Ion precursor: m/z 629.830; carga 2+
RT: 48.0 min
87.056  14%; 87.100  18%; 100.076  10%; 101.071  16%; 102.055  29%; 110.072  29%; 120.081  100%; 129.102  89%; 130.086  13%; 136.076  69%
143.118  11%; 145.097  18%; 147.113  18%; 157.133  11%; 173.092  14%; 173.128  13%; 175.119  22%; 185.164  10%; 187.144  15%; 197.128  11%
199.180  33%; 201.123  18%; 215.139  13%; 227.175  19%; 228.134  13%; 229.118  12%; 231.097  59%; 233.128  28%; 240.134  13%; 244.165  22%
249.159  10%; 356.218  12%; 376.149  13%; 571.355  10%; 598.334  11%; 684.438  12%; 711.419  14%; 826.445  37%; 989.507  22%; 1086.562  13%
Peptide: ATPYDLFYLR (confidence 99%)
Modified residues: none; Matched intensity: 36%; Cleavages seen: 6 of 9; Protein's organism: Roseburia intestinalis; Order taken from the database: A1-T2, F7-L9
Ion assignments: y(1) 175.119 | y(4) 598.334 | y(5) 711.419 | y(6) 826.445 | y(7) 989.507 | y(8) 1086.562 | b(2) 173.092 | a(2) 145.097 | PYD internal 376.149 | immonium F 120.081 | immonium Y 136.076

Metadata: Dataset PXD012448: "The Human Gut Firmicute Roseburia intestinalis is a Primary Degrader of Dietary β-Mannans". Species sampled: Roseburia intestinalis L1-82. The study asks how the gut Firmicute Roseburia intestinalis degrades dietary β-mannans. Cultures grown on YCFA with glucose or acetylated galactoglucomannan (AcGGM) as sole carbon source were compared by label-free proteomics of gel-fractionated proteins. Proteins were subjected to digestion with trypsin. Instrument = Q Exactive; fragmentation = HCD.